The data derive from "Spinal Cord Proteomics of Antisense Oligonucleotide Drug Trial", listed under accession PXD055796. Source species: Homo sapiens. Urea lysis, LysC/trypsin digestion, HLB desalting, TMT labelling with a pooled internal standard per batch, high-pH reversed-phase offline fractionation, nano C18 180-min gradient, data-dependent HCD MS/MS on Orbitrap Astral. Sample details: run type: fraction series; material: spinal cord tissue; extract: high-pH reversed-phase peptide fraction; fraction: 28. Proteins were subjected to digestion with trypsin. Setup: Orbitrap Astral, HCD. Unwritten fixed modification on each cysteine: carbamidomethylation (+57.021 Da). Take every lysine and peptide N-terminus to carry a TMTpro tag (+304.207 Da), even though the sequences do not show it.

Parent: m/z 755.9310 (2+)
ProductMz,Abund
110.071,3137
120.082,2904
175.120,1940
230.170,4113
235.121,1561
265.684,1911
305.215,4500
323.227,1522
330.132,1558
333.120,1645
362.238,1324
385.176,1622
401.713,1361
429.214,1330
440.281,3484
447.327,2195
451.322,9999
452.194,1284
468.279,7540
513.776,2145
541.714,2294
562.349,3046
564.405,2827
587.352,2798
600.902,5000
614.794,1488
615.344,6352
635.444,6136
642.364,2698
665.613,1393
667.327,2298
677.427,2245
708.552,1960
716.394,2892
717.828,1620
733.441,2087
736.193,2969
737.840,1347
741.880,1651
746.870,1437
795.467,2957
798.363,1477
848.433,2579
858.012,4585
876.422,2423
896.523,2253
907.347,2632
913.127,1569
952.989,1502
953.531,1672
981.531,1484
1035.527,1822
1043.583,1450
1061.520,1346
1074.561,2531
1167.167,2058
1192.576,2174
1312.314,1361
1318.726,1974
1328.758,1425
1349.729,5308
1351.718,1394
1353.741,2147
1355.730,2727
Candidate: YFTCALK
Match probability: 99%
Other contenders: none
PTMs: only the fixed ones | Explained intensity: 39% | Backbone bonds with an ion: 6 of 6 | Observed mass: 1509.847 Da
Annotation:
* 451.322 = y1 +K
* 564.405 = y2 +L
* 635.444 = y3 +A
* 795.467 = y4 +C
* 896.523 = y5 +T
* 1043.583 = y6 +F
* 468.279 = b1 +Y
* 615.344 = b2 +F
* 716.394 = b3 +T
* 876.422 = b4 +C
* 513.776 = y6-NH3++
* 440.281 = a1
* 587.352 = a2
* 848.433 = a4
* 333.120 = int(TCA)
* 120.082 = Imm-F
* 305.215 = tag ion